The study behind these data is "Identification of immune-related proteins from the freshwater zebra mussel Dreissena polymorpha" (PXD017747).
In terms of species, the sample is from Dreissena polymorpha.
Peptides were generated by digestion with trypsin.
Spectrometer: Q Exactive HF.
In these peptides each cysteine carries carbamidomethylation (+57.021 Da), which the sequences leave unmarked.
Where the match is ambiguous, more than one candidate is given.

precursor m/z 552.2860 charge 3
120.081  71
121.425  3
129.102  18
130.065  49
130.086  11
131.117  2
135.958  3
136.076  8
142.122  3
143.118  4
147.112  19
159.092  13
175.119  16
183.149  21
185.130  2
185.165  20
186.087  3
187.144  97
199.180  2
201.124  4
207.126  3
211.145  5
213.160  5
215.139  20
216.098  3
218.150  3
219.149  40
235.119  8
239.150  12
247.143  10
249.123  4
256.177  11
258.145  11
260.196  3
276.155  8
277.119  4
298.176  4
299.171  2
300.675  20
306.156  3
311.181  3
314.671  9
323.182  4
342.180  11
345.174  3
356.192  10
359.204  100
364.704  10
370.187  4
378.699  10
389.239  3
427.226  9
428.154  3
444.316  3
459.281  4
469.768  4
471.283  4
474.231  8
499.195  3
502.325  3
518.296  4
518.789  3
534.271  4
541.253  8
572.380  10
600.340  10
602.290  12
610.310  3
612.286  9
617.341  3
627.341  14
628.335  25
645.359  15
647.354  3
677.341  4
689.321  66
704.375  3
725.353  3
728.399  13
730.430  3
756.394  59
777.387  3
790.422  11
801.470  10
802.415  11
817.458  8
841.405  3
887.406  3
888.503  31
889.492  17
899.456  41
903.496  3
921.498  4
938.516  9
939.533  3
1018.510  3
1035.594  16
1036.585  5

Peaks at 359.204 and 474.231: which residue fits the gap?
gap=115.027; residue=aspartate (D); residue mass=115.027

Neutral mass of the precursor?
That works out to 1653.836 Da: (m/z − 1.00728) × 3.

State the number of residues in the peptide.
13 residues long.

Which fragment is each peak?
175.12 y1
359.20 y3
474.23 y4
602.29 y5
689.32 y6
899.46 y8
256.18 b2
628.34 b4
314.67 b4++
756.39 b5
378.70 b5++
427.23 b6++
342.18 y3-NH3
239.15 b2-NH3
120.08 b2-NH3++
306.16 b4-NH3++
370.19 b5-NH3++
600.34 a4
728.40 a5
183.15 internal PL-CO
201.12 internal LS
211.15 internal PL
216.10 internal SQ
298.18 internal PLS
159.09 immonium W

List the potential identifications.
VRWWQPLSQDPSR, 99%
Probably mixed in: TIANMGAALIK, 2+, precursor 551.82. Ions: y1 147.11, b2 215.14, y2 260.20, y4 444.32, y6 572.38, y8 817.46, y9 888.50